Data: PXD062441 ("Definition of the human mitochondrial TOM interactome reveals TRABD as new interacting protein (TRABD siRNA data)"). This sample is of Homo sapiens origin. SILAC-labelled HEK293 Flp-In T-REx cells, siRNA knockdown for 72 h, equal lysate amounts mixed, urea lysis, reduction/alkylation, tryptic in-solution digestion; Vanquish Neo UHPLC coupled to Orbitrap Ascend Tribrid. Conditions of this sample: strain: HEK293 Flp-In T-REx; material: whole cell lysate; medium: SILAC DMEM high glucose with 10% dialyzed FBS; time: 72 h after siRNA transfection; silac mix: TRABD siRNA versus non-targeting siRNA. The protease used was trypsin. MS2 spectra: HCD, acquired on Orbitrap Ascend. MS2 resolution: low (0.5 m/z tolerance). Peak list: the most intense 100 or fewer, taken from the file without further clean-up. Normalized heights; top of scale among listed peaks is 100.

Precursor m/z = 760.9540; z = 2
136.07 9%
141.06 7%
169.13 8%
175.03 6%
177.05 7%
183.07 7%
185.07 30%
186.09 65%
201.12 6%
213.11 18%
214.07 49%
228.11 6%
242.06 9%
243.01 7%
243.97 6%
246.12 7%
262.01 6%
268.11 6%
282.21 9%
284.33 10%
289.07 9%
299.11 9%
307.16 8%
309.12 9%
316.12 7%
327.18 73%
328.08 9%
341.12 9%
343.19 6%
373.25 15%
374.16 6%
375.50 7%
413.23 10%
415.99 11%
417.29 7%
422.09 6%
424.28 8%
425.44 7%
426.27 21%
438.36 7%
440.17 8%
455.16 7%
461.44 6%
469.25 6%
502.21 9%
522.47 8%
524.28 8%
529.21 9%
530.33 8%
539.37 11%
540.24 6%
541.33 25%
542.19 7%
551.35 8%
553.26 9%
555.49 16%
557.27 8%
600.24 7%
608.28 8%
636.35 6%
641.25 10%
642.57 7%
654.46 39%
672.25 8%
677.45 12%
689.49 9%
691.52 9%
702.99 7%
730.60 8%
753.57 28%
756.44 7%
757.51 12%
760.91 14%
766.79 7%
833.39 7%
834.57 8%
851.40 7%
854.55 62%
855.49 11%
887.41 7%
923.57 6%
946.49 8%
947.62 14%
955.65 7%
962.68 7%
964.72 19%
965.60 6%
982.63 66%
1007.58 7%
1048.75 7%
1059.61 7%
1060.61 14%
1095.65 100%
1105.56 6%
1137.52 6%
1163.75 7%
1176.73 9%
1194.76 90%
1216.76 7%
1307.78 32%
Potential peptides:
1. NVIVLQTVLQEVR[Label:13C(6)15N(4)], firm, 99%
Modifications: a heavy SILAC label on R13; Calculated monoisotopic mass: 1519.8961 Da; Mass error: -1.8 ppm; Explained intensity: 56%; Backbone bonds with an ion: 11 of 12; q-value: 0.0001; Protein: Exosome complex exonuclease RRP44 (DIS3, Q9Y2L1); Taxon: Homo sapiens; Order taken from the database: N1-V2
Peak assignments:
* 1095.65 = y9
* 1194.76 = y10
* 327.18 = b3
* 982.63 = y8
* 186.09 = a2
* 854.55 = y7
* 214.07 = b2
* 654.46 = y5
* 1307.78 = y11
* 185.07 = y1
* 753.57 = y6
* 541.33 = y4
* 426.27 = b4
* 539.37 = b5
* 855.49 = y7 iso1
* 284.33 = y2
* 413.23 = y3
* 299.11 = a3
* 1176.73 = y10-H2O
* 309.12 = b3-H2O
* 522.47 = b5-NH3
* 524.28 = y4-NH3
* 542.19 = y4 iso1
* 962.68 = b9-H2O
* 636.35 = y5-H2O